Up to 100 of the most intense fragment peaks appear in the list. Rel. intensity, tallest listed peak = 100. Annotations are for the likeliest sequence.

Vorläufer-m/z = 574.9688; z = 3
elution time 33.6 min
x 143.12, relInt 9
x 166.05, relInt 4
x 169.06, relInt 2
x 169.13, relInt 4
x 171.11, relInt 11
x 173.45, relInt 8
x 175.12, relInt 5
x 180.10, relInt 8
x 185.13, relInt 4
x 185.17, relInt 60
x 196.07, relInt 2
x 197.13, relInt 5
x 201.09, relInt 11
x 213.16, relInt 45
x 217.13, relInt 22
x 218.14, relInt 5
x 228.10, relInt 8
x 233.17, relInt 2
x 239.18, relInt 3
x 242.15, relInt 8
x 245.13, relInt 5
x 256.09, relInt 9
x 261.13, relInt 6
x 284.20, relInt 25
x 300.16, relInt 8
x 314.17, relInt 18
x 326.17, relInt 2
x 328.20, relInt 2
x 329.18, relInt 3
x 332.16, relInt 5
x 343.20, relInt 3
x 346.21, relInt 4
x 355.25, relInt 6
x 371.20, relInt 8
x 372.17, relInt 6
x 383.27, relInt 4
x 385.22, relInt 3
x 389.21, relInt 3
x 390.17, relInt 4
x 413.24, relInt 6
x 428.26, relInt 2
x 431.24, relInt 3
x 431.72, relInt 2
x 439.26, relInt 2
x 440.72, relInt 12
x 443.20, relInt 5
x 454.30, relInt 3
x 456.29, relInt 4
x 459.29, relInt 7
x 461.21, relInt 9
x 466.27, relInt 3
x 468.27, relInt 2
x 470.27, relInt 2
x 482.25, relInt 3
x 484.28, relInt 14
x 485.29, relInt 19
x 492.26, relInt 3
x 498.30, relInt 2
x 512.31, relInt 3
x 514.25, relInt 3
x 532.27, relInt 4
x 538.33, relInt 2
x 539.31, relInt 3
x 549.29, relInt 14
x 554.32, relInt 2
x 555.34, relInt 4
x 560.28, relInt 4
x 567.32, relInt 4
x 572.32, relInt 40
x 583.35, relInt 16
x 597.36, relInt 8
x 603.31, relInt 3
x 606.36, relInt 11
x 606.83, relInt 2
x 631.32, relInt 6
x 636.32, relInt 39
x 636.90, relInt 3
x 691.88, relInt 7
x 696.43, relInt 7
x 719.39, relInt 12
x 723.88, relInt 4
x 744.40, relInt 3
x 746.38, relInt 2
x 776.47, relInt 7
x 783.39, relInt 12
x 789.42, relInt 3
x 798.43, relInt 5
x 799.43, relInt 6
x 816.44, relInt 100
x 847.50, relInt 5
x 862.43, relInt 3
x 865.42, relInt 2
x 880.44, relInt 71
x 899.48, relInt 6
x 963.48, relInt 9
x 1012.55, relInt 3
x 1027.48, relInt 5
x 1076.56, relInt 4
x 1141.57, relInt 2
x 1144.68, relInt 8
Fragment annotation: 175.12 y1+, 492.26 y4+, 549.29 y5+, 636.32 y6+, 783.39 y7+, 880.44 y8+, 440.72 y8++, 1027.48 y9+, 514.25 y9++, 213.16 b2+, 284.20 b3+, 383.27 b4+, 454.30 b5+, 583.35 b6+, 696.43 b7+, 428.26 y4-CH4SO+, 485.29 y5-CH4SO+, 532.27 y5-NH3+, 572.32 y6-CH4SO+, 719.39 y7-CH4SO+, 816.44 y8-CH4SO+, 862.43 y8-H2O+, 431.72 y8-H2O++, 963.48 y9-CH4SO+, 482.25 y9-CH4SO++, 1076.56 y10-CH4SO+, 185.17 a2+, 242.15 internal-AVA, 300.16 internal-VAE, 314.17 internal-AEL, 332.16 internal-PFS, 371.20 internal-AVAE, 390.17 internal-ELM[Oxidation], 413.24 internal-VAEL, 461.21 internal-AELM[Oxidation]
Hits:
- VLAVAELM[Oxidation]PFSGGLM[Oxidation]R	0.99
Mods: oxidation on M8 and oxidation on M15
Calculated monoisotopic mass: 1721.8844 Da
Precursor mass error: +0.1 ppm
Intensity explained: 65%
Bond coverage: 12 of 15
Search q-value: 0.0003
Neutral mass: 1721.885 Da

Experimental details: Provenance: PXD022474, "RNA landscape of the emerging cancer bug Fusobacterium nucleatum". The biological material was derived from Fusobacterium nucleatum subsp. nucleatum ATCC 23726. Conditions of this sample: strain: ATCC 23726. Digestion enzyme: trypsin. The mass spectrometer used was Orbitrap Fusion, with HCD as the fragmentation method.